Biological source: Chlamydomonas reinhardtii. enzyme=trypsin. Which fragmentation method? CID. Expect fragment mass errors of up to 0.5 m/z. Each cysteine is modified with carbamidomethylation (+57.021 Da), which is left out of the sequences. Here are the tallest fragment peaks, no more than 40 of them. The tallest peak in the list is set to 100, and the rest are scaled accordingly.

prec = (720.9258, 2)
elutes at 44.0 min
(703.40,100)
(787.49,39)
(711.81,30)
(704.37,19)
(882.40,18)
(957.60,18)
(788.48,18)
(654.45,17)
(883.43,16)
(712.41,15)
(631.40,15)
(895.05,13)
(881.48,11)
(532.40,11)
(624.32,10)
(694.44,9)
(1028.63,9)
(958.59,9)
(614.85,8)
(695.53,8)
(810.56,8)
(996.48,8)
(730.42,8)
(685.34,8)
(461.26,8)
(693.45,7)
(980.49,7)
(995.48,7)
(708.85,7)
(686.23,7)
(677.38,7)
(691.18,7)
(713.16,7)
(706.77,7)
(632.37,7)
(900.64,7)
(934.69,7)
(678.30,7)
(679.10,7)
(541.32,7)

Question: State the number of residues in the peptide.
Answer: Number of residues: 16.

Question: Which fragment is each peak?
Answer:
mz,ion
461.26,y5
532.40,y6
631.40,y7
730.42,y8
787.49,y9
900.64,y10
957.60,y11
1028.63,y12
614.85,y14++
541.32,b6
654.45,b7
810.56,b9
980.49,b11
693.45,b8-H2O
711.81,prec-H2O++
632.37,y7 isotope
788.48,y9 isotope
958.59,y11 isotope

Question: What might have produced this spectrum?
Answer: LVAEAGIGVVASGVAK - high

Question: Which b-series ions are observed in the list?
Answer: b6, b7, b9 and b11.